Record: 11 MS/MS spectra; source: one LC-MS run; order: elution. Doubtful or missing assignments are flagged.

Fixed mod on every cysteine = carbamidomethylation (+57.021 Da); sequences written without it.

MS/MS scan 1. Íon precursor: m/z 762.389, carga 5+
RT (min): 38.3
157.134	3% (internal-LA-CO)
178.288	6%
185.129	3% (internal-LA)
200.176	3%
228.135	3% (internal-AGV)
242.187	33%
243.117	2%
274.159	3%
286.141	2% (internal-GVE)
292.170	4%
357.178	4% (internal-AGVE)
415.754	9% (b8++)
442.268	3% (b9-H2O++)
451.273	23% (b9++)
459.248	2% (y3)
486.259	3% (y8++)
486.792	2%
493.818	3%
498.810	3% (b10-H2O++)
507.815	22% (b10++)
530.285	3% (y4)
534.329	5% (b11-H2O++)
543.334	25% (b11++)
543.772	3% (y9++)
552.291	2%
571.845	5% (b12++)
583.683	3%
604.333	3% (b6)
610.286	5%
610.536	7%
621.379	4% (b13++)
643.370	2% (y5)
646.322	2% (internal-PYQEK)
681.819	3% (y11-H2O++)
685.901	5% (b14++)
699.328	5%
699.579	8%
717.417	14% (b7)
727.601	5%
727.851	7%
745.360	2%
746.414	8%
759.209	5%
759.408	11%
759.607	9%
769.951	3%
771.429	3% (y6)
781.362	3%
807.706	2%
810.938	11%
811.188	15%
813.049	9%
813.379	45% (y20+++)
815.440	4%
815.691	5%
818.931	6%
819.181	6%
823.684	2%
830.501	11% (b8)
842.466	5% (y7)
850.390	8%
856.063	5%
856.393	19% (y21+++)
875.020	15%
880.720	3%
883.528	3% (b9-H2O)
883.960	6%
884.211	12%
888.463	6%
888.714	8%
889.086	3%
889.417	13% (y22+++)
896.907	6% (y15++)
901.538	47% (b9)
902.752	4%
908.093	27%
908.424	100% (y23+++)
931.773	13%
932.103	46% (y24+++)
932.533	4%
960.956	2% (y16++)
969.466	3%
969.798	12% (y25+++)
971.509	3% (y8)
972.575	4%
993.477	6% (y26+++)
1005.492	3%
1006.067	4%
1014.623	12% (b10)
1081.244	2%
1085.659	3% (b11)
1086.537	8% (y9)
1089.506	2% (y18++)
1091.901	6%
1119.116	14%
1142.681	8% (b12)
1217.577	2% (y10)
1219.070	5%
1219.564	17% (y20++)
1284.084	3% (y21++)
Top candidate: KTSSLSILAIAGVEPYQEKPGEEYMN[+0.9840]EAQLAHFR
Posterior probability: 99%
Elemental formula: C169H263N43O55S

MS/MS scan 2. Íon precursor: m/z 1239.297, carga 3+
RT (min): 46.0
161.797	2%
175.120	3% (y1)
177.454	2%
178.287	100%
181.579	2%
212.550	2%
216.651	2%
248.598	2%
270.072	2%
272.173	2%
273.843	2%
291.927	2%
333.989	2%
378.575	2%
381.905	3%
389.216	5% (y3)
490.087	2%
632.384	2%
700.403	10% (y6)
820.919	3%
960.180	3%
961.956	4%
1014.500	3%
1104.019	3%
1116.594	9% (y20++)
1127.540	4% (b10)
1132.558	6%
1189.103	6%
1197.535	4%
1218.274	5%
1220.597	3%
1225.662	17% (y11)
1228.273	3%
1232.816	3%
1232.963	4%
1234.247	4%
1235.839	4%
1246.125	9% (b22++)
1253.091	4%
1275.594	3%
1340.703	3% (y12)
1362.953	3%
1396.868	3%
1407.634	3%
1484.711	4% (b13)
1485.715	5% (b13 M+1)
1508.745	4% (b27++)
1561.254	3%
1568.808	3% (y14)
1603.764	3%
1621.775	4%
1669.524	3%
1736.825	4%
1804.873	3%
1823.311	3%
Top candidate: GVSFEIEHVEKDNPPQDLIDLN[+0.9840]PNQSVPTLVDR
Posterior probability: 65%
Not ruled out: GVSFEIEHVEKDNPPQ[+0.9840]DLIDLNPNQSVPTLVDR, probability 15%

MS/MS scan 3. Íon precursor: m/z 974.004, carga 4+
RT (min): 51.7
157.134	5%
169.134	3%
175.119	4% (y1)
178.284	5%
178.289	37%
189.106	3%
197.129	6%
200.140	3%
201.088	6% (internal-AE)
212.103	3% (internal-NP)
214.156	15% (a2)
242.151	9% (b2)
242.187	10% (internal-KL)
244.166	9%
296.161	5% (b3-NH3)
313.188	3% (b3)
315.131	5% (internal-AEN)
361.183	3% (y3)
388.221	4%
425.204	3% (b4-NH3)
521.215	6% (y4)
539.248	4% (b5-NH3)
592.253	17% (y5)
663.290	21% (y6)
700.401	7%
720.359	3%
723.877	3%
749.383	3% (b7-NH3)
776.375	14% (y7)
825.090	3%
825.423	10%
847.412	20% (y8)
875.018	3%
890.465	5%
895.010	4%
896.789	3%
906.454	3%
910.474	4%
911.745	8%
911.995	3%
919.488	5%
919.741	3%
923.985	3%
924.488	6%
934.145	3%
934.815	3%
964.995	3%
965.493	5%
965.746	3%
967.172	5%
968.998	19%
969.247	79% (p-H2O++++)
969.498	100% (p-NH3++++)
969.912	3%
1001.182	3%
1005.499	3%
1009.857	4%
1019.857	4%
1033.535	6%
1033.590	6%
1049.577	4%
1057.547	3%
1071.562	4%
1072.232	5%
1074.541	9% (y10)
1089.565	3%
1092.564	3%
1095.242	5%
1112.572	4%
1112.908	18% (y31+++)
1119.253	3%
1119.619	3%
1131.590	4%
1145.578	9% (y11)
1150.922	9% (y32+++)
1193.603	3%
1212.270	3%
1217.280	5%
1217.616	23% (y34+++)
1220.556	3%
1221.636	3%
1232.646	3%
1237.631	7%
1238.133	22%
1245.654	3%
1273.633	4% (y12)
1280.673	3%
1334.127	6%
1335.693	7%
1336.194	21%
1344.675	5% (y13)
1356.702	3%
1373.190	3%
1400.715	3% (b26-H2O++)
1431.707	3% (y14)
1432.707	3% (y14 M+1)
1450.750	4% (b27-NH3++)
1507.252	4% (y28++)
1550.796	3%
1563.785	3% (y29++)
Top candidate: QIAENPILLYM[+15.9949]KGSPKLPSCGFSAQAVQALAACGER picked at isotope +1
Posterior probability: 85%
Not ruled out: QIAEN[+0.9840]PILLYM[+15.9949]KGSPKLPSCGFSAQAVQALAACGER, probability 10%
Elemental formula: C169H275N47O52S3

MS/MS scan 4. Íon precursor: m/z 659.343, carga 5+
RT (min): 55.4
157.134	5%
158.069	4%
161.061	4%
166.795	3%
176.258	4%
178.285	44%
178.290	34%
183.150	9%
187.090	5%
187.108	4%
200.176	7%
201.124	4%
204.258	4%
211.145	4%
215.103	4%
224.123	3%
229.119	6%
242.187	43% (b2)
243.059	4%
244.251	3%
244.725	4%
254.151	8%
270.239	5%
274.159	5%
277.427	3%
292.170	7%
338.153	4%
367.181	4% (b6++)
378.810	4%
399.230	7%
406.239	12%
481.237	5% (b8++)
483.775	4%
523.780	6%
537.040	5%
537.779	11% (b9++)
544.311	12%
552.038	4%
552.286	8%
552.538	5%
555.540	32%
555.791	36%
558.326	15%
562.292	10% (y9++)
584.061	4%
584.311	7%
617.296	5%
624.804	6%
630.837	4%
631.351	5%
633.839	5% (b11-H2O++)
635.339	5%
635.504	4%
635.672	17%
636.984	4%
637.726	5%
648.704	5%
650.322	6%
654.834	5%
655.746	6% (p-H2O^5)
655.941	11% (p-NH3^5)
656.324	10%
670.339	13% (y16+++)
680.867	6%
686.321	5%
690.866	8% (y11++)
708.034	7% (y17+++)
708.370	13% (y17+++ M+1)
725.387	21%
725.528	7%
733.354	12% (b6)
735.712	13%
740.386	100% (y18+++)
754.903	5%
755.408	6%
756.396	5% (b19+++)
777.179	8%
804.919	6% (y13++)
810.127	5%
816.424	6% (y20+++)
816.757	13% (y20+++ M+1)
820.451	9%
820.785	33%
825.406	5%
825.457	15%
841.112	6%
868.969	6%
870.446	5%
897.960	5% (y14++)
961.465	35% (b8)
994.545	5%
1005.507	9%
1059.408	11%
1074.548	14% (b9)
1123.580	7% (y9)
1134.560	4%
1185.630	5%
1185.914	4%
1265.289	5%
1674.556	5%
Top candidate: LKNDFDLDLPIAE[+14.0157]WLDKEPELHEETLR
Posterior probability: 35%

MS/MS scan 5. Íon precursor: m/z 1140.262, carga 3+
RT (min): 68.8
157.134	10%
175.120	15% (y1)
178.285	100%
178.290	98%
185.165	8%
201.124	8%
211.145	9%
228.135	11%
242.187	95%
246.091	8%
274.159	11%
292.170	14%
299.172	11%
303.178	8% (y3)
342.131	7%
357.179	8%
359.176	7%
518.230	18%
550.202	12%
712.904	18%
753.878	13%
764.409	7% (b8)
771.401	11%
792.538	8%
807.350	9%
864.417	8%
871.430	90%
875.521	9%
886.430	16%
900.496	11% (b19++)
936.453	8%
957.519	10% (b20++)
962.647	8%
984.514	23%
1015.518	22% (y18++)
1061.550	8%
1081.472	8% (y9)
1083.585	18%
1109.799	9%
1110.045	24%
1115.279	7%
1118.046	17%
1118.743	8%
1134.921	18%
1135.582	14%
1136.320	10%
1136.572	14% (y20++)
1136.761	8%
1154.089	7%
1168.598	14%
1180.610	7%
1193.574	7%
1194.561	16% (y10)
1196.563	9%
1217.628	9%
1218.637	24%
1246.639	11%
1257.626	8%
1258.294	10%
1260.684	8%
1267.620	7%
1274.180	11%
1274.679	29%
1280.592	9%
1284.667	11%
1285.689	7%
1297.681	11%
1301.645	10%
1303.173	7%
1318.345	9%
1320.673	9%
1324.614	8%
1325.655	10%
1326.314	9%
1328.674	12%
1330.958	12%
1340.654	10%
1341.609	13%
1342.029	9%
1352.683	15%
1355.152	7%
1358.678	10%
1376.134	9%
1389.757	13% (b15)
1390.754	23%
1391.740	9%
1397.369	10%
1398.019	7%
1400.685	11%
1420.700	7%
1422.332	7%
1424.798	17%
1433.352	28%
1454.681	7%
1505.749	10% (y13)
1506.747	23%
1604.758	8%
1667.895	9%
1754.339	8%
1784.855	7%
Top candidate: NVHLSGGVGIGGVLEPLQ[+0.9840]ANPTIIEDNCFIGAR
Posterior probability: 50%
Not ruled out: NVHLSGGVGIGGVLEPLQAN[+0.9840]PTIIEDNCFIGAR, probability 20%; NVHLSGGVGIGGVLEPLQANPTIIEDNCFIGAR picked at isotope +1, probability 15%

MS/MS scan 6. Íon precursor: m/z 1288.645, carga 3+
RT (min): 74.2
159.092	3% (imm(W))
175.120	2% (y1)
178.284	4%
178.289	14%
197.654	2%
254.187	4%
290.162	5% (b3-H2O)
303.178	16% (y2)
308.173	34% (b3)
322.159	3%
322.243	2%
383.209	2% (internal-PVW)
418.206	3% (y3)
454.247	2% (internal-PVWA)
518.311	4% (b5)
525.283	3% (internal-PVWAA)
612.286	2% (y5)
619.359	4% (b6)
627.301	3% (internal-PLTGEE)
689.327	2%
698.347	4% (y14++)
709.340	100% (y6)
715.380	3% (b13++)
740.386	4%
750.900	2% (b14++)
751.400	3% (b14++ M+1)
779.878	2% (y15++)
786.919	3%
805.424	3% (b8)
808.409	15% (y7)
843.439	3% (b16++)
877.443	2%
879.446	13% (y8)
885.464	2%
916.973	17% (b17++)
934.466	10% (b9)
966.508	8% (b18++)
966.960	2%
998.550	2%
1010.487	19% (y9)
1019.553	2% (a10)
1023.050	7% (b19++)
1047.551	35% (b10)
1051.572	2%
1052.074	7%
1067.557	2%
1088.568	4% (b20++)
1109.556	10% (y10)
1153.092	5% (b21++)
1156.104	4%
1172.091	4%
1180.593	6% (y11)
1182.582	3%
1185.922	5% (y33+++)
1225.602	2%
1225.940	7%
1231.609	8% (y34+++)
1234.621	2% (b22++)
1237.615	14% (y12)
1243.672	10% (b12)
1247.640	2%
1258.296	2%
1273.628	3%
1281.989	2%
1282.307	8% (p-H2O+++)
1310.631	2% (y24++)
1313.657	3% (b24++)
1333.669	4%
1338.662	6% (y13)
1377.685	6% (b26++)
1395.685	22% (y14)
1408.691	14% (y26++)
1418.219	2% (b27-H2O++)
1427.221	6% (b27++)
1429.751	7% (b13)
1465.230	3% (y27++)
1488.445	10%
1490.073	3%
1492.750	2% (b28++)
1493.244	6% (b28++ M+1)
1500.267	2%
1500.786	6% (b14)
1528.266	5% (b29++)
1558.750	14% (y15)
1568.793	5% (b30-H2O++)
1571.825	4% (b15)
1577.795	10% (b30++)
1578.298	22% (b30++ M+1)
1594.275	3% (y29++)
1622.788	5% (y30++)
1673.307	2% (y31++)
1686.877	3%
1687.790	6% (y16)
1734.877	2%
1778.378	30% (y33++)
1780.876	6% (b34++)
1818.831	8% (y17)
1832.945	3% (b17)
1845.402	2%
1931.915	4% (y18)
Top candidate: AVHPLTGEEIPVWAANFVLMEYGTGAVMAVPGHDQR picked at isotope +1
Posterior probability: 99%
Elemental formula: C174H264N46O50S2

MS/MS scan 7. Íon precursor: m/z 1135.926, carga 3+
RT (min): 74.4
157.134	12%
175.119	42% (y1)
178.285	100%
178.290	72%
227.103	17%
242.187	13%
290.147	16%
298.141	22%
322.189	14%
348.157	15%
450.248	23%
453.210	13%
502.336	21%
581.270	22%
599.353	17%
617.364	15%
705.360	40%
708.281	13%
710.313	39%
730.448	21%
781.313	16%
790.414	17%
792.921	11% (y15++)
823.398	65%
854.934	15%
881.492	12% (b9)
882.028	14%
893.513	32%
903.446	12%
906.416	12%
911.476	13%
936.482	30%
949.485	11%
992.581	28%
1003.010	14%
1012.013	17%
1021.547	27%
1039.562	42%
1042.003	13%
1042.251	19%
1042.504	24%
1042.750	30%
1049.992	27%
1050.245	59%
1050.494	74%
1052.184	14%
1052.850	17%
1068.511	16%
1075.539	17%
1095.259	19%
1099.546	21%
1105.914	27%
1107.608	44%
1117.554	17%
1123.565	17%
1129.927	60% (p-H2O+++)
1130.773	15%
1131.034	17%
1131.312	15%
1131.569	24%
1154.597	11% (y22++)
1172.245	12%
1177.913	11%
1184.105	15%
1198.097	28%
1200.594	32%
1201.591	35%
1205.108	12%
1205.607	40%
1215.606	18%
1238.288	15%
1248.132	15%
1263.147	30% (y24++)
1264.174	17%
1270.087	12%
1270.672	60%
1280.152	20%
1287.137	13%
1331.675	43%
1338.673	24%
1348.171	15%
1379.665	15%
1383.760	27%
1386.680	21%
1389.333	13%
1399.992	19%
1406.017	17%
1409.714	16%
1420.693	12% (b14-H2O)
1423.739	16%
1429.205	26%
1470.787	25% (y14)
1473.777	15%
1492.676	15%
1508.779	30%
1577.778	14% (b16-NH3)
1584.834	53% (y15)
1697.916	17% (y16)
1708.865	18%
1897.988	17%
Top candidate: ELGANVIAIGCEPNGVNINAE[+14.0157]VGATDVRALQAR
Posterior probability: 15%
Not ruled out: ELGANVIAIGCEPNGVNINAEVGATDVR[+14.0157]ALQAR, probability 10%; ELGANVIAIGCEPNGVNINAEVGATD[+14.0157]VRALQAR, probability 10%

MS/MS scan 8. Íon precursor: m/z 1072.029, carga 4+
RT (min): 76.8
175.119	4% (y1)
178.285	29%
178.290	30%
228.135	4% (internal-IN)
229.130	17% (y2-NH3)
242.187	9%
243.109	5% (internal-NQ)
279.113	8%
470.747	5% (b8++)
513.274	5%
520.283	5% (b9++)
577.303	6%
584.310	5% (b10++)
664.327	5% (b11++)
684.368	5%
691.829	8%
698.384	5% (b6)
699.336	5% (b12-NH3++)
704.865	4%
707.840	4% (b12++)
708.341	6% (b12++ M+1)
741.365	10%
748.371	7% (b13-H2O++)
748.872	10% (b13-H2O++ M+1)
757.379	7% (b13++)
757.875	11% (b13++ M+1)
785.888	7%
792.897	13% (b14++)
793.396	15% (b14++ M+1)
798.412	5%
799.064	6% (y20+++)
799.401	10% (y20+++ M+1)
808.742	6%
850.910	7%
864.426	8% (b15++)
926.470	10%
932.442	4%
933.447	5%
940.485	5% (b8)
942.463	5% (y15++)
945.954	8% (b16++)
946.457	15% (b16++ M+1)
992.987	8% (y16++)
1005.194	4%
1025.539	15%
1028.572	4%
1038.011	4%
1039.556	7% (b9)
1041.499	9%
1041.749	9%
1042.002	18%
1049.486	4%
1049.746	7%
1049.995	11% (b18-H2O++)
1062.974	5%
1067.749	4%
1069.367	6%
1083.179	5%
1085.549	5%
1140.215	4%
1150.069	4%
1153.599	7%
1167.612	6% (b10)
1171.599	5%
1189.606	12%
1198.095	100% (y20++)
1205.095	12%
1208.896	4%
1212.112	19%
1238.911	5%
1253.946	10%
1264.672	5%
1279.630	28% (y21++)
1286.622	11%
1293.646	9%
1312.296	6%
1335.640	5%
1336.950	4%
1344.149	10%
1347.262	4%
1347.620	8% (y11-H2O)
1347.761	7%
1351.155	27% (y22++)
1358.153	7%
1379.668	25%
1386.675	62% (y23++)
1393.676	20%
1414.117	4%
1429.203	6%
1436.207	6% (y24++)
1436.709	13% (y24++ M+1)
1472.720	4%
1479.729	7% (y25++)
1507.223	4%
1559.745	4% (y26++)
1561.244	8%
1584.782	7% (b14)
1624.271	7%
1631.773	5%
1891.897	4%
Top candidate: RIE[+14.0157]DGINQVQCSVAE[+14.0157]YPEAITYLLEQYDRVEAEEAR
Posterior probability: 15%
Not ruled out: R[+14.0157]IEDGINQVQCSVAE[+14.0157]YPEAITYLLEQYDRVEAEEAR, probability 10%; RIED[+14.0157]GINQVQCSVAE[+14.0157]YPEAITYLLEQYDRVEAEEAR, probability 5%

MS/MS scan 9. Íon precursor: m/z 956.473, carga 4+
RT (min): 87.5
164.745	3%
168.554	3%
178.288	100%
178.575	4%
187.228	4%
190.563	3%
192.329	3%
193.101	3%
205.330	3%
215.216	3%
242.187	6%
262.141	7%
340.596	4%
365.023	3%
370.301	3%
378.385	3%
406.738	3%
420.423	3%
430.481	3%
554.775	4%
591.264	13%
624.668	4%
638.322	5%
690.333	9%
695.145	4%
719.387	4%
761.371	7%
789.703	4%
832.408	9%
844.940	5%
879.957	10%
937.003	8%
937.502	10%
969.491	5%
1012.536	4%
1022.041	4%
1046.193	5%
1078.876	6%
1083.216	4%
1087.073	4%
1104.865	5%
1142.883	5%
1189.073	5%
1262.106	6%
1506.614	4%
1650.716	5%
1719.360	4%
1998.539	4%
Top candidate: no reliable match

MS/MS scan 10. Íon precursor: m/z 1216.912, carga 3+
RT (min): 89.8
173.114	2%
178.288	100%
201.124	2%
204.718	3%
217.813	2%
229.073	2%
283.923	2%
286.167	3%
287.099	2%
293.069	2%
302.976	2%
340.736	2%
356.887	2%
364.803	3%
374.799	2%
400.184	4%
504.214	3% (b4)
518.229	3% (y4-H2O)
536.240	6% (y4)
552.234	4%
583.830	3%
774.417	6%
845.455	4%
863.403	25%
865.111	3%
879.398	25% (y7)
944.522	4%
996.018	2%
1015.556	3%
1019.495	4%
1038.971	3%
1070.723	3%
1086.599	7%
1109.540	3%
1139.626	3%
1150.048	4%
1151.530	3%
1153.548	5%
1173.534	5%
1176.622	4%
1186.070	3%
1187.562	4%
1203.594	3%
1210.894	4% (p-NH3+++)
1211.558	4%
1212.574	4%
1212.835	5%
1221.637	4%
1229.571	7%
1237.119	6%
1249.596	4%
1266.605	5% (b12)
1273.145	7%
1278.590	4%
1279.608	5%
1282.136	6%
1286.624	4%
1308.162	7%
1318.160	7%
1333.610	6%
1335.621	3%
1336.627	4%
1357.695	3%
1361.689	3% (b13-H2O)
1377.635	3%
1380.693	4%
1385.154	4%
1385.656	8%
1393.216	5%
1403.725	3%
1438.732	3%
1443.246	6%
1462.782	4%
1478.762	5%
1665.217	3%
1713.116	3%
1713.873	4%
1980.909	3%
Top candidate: ITECLFSGSLSALSEADFEQLAQDGVPM[+15.9949]VEMEK picked at isotope +1
Posterior probability: 50%
Not ruled out: ITECLFSGSLSALSEADFEQLAQDGVPMVEM[+15.9949]EK picked at isotope +1, probability 5%

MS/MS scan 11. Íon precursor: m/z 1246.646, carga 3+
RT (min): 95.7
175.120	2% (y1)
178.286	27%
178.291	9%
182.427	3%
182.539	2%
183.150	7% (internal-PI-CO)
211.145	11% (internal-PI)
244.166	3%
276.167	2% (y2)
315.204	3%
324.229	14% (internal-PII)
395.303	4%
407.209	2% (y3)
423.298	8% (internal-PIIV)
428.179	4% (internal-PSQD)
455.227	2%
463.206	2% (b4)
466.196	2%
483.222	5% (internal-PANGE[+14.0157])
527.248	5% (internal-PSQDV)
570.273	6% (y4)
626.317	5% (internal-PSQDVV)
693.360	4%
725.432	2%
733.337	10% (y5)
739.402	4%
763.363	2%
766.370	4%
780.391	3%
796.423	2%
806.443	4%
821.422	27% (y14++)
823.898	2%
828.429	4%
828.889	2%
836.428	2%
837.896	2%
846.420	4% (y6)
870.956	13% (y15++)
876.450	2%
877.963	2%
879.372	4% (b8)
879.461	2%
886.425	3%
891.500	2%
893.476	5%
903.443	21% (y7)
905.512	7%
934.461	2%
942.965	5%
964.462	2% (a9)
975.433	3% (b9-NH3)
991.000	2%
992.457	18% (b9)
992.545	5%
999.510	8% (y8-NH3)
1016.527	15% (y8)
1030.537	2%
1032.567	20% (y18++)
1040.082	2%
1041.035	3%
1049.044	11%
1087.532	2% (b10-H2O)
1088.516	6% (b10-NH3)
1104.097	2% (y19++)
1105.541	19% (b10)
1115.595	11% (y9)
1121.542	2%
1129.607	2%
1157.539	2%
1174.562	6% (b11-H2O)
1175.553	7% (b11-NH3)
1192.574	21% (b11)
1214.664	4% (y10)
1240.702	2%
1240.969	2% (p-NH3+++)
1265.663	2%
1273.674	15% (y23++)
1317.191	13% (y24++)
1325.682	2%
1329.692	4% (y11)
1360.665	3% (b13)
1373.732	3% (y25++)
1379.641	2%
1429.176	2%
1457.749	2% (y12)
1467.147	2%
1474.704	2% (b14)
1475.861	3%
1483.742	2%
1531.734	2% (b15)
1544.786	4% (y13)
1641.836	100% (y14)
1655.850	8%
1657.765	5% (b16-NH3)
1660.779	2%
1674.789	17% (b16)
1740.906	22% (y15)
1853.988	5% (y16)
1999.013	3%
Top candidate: ALMM[+15.9949]STNNILSPANGE[+14.0157]PIIVPSQDVVLGLYYMTR
Posterior probability: 50%
Not ruled out: ALM[+15.9949]MSTNNILSPANGE[+14.0157]PIIVPSQDVVLGLYYMTR, probability 40%

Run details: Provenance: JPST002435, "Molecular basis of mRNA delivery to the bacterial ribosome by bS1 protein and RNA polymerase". The sample was sourced from Escherichia coli. The sample: fraction: peptide SEC fraction 5. Peptides were generated by digestion with trypsin. Acquisition: HCD on Orbitrap Fusion Lumos.